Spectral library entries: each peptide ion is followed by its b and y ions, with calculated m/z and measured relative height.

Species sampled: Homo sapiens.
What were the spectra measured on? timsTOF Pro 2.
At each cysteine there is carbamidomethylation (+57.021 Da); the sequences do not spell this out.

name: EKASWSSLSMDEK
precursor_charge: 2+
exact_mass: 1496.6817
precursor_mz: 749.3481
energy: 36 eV
mz: [416.214, 609.255, 889.441, 896.403, 1169.514, 1222.541, 1240.551]
intensity: [49.19, 52.39, 19.04, 79.35, 100.00, 50.78, 39.67]
assignment: ["b4", "y5", "b8", "y8", "y10", "b11", "y11"]

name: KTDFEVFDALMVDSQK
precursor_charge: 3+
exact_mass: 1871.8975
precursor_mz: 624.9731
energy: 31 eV
mz: [354.173, 477.230, 491.729, 492.245, 576.299, 621.288, 626.816, 707.339, 720.356, 820.423, 867.425, 891.460, 982.452, 1053.489, 1166.573]
intensity: [64.55, 78.47, 100.00, 12.66, 26.59, 50.63, 49.37, 27.86, 26.59, 50.63, 40.50, 31.64, 35.45, 35.45, 46.83]
assignment: ["y6^2", "y4", "b8^2", "b4", "y5", "b5", "y11^2", "y6", "b6", "y7", "b7", "y8", "b8", "b9", "b10"]

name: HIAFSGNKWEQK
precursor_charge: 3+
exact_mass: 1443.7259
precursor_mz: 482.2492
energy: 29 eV
mz: [251.150, 322.187, 404.214, 416.719, 469.256, 488.746, 590.293, 597.799, 613.309, 654.341, 718.388, 832.431, 976.485]
intensity: [13.33, 78.66, 28.00, 69.34, 69.34, 73.34, 100.00, 62.65, 30.66, 46.66, 33.33, 16.00, 16.00]
assignment: ["b2", "b3", "y3", "y6^2", "b4", "y8^2", "y4", "y10^2", "b6", "y11^2", "y5", "y6", "y8"]

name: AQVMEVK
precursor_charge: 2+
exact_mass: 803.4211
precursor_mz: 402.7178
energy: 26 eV
mz: [246.181, 375.224, 430.212, 506.264, 605.333]
intensity: [50.63, 91.36, 80.22, 56.79, 100.00]
assignment: ["y2", "y3", "b4", "y4", "y5"]

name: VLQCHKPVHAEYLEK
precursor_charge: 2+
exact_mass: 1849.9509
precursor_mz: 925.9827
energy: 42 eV
mz: [389.239, 501.249, 552.303, 638.308, 681.345, 752.383, 766.403, 889.441, 1085.563, 1099.583, 1170.620, 1213.658, 1299.663]
intensity: [92.29, 16.92, 83.06, 73.83, 16.92, 15.38, 36.91, 16.92, 100.00, 16.92, 84.62, 38.45, 64.60]
assignment: ["y3", "b4", "y4", "b5", "y5", "y6", "b6", "y7", "y9", "b9", "b10", "y10", "b11"]

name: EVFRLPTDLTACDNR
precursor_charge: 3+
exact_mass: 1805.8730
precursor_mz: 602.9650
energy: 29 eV
mz: [289.162, 318.132, 404.189, 532.288, 536.295, 564.219, 581.761, 635.257, 638.304, 645.372, 716.354, 736.304, 789.888, 843.472, 849.388, 958.499, 964.415, 1065.463, 1071.583]
intensity: [38.96, 35.47, 5.81, 6.98, 25.00, 48.27, 29.66, 44.19, 13.95, 100.00, 7.56, 51.17, 20.94, 17.44, 37.79, 20.35, 36.62, 6.40, 20.94]
assignment: ["y2", "y5^2", "y3", "b4", "b9^2", "y4", "y10^2", "y5", "y11^2", "b5", "y12^2", "y6", "y13^2", "b7", "y7", "b8", "y8", "y9", "b9"]

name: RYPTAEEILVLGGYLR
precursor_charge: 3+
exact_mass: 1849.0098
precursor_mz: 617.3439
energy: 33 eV
mz: [320.172, 359.680, 389.235, 424.201, 451.266, 480.743, 508.288, 518.272, 565.309, 586.819, 589.309, 643.361, 678.393, 717.404, 718.352, 777.462, 847.394, 890.546, 960.479, 1003.630, 1073.563, 1172.631]
intensity: [13.99, 32.13, 11.40, 19.17, 27.47, 16.06, 100.00, 5.18, 69.43, 10.88, 17.10, 33.67, 33.67, 5.18, 18.14, 33.67, 54.39, 24.87, 21.24, 5.18, 30.05, 11.40]
assignment: ["b2", "b6^2", "y7^2", "b7^2", "y3", "b8^2", "y4", "b4", "y5", "b10^2", "b5", "b11^2", "y6", "y13^2", "b6", "y7", "b7", "y8", "b8", "y9", "b9", "b10"]

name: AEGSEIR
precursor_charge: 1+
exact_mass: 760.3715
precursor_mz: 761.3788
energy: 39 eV
mz: [288.203, 345.140, 417.246, 474.183, 504.278, 561.299, 587.267]
intensity: [54.79, 17.81, 8.91, 21.92, 26.03, 100.00, 33.57]
assignment: ["y2", "b4", "y3", "b5", "y4", "y5", "b6"]

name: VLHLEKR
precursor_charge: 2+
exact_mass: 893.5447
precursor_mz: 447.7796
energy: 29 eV
mz: [303.214, 432.257, 545.341, 682.399, 795.484]
intensity: [100.00, 76.90, 98.73, 50.00, 55.13]
assignment: ["y2", "y3", "y4", "y5", "y6"]

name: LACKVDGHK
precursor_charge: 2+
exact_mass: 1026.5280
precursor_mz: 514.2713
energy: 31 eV
mz: [341.193, 345.159, 456.220, 555.289, 572.323, 683.383, 744.371, 843.414, 914.451]
intensity: [43.97, 18.97, 50.00, 100.00, 18.10, 87.06, 32.76, 23.28, 11.21]
assignment: ["y3", "b3", "y4", "y5", "b5", "y6", "b7", "y7", "y8"]

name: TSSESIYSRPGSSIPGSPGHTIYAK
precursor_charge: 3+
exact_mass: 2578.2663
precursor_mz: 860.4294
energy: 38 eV
mz: [366.706, 381.213, 405.162, 443.743, 487.259, 492.194, 494.297, 506.241, 515.769, 564.296, 583.278, 595.345, 605.278, 620.838, 626.794, 670.310, 726.852, 732.404, 784.907, 886.478, 895.931, 906.474, 988.005, 1011.474, 1030.532, 1043.495, 1044.547, 1088.063, 1127.584, 1152.585, 1196.101, 1239.617, 1339.612, 1452.697, 1568.807]
intensity: [27.32, 25.59, 73.24, 27.32, 26.73, 22.67, 13.95, 44.19, 17.44, 100.00, 16.28, 15.11, 25.59, 22.09, 7.56, 6.98, 38.96, 8.72, 26.73, 6.98, 16.86, 30.22, 77.93, 19.76, 19.76, 14.54, 6.40, 5.81, 57.57, 5.81, 63.38, 6.40, 12.21, 30.81, 13.37]
assignment: ["y6^2", "y3", "b4", "y8^2", "y9^2", "b5", "y4", "b9^2", "y10^2", "y11^2", "b11^2", "y5", "b6", "y12^2", "b12^2", "b13^2", "b14^2", "y6", "y16^2", "y8", "b18^2", "y18^2", "y19^2", "b9", "y10", "b21^2", "y20^2", "y21^2", "y11", "y22^2", "y23^2", "y24^2", "b13", "b14", "y16"]

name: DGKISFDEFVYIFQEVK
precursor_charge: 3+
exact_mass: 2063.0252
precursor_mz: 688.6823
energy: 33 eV
mz: [301.151, 375.224, 382.185, 414.235, 446.706, 503.282, 648.335, 650.351, 651.342, 763.362, 763.435, 892.405, 926.498, 1025.567, 1039.473, 1138.542, 1172.635]
intensity: [10.99, 63.72, 61.52, 25.27, 58.25, 27.47, 36.25, 100.00, 24.17, 36.25, 53.86, 26.37, 60.45, 12.08, 58.25, 40.65, 12.08]
assignment: ["b3", "y3", "b7^2", "b4", "b8^2", "y4", "b6", "y5", "y10^2", "b7", "y6", "b8", "y7", "y8", "b9", "b10", "y9"]